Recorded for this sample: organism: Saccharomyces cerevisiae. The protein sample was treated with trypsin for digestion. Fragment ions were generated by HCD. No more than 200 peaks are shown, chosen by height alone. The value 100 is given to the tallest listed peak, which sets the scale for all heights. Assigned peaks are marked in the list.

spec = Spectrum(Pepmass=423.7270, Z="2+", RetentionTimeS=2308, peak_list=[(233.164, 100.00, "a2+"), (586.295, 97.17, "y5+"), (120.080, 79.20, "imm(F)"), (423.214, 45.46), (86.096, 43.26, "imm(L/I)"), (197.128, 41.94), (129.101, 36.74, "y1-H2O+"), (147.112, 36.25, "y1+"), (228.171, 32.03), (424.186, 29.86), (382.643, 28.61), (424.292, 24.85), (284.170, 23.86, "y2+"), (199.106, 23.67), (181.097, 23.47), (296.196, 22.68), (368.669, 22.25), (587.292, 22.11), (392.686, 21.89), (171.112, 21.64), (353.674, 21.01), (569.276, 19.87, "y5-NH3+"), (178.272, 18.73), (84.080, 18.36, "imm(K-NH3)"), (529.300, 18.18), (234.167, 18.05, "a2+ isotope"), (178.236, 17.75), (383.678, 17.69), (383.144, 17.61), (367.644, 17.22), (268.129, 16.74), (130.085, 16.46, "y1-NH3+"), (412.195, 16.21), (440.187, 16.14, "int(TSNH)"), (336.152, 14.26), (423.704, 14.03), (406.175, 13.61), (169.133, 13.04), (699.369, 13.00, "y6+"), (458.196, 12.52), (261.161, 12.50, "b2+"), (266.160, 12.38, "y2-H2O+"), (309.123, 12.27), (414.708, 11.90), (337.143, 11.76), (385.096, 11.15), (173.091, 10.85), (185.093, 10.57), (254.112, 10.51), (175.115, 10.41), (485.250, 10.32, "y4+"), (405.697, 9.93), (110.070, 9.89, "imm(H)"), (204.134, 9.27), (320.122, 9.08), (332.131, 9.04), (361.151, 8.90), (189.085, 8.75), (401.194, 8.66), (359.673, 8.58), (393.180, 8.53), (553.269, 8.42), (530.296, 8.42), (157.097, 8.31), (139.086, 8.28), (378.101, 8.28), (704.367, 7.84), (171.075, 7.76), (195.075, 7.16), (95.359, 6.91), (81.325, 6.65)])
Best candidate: FITSNHK (0.95)
PTMs: none
Elemental formula: C38H59N11O11
Precursor error: -0.1 ppm
Share of listed intensity explained: 40%
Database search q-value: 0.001
Measured neutral mass: 845.439 Da